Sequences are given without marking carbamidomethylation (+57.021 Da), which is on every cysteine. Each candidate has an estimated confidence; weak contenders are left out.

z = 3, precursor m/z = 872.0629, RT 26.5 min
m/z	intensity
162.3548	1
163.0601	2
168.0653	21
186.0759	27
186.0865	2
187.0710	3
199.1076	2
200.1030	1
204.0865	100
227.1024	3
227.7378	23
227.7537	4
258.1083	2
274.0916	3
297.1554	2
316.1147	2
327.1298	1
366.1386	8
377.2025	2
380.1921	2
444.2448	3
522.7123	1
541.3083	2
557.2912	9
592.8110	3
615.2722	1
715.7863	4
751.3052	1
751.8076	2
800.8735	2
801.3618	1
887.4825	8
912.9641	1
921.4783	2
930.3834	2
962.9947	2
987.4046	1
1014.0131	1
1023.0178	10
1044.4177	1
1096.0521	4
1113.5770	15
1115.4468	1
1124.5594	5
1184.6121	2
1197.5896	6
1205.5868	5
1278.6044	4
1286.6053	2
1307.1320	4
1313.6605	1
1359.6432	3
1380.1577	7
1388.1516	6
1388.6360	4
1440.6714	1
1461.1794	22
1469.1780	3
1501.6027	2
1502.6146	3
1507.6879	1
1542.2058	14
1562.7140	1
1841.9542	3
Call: AAEQSQDAEGGAGEEAPEPAQTLTEK
ID confidence: probable
Next best: none
Calculated mass: 2613.1678 Da | Mass error: -0.4 ppm | Matched intensity: 13% | Bonds covered: 9 of 25 | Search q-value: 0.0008 | Observed mass: 2613.167 Da
Annotated peaks: 377.2025 y3 | 444.2448 y8(2+) | 557.2912 y10(2+) | 592.8110 y11(2+) | 615.2722 b6 | 887.4825 y8 | 930.3834 b9 | 987.4046 b10 | 1044.4177 b11 | 1113.5770 y10 | 1184.6121 y11 | 1313.6605 y12 | 1501.6027 b16 | 1502.6146 b16 isotope

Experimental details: The digest was prepared with trypsin. The spectra were recorded with HCD fragmentation.